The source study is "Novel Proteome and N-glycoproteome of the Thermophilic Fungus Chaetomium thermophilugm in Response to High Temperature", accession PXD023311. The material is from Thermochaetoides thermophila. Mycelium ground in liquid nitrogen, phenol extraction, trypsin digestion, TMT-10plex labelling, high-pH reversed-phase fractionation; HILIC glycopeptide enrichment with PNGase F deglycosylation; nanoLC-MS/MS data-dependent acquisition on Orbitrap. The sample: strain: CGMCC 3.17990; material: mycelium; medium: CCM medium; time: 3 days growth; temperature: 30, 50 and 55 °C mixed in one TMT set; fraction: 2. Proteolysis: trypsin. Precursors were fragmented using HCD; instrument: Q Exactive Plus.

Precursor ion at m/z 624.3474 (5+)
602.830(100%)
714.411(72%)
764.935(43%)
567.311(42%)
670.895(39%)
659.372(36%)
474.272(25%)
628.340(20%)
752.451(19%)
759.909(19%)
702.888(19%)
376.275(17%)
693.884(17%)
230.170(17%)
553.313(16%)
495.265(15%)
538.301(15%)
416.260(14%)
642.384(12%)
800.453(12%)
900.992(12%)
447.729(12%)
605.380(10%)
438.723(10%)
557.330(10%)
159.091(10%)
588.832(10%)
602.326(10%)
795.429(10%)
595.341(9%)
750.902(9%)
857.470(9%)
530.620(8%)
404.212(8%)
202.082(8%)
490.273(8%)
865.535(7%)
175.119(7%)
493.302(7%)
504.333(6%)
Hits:
* [+229.1629]-K[+229.1629]EAC[+57.0215]WAISNATSGGLQK[+229.1629]PDQIR, 0.99
Mods: a TMT 6/10/11-plex tag on the N-terminus, a TMT 6/10/11-plex tag on K1, carbamidomethylation on C4 and a TMT 6/10/11-plex tag on K17; Theoretical neutral mass: 3116.7009 Da; Protein match: Importin subunit alpha (CTHT_0052900, G0SDT2); Protein positions: 395-416; Species: Chaetomium thermophilum
Ions assigned: imm W 159.091, y_1+ 175.119, int(SN) 202.082, intact tag 230.170, y_3+ 416.260, b_4++ 474.272, y_6++ 493.302, y_7++ 557.330, b_5++ 567.311, b_6++ 602.830, y_5+ 628.340, y_9++ 642.384, b_7++ 659.372, y_10++ 670.895, b_8-H2O++ 693.884, b_8++ 702.888, y_11++ 714.411, b_9-H2O++ 750.902, b_9++ 759.909, y_12++ 764.935, b_10++ 795.429, y_13++ 800.453, y_14++ 857.470, y_15++ 900.992